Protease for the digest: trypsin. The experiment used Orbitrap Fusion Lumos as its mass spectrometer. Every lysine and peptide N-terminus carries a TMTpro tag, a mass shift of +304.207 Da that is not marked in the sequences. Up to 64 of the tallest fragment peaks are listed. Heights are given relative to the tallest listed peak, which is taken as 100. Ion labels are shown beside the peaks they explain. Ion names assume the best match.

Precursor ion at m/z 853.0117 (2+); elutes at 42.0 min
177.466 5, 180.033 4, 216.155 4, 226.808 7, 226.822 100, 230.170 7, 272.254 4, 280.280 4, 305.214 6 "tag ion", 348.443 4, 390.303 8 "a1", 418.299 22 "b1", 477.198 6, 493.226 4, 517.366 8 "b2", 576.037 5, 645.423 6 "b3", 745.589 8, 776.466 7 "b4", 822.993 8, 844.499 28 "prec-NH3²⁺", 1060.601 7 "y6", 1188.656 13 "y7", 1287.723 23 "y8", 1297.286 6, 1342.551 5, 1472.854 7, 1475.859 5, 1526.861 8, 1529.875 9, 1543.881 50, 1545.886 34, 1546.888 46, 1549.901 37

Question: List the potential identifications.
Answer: IVQMHANKR [0.98]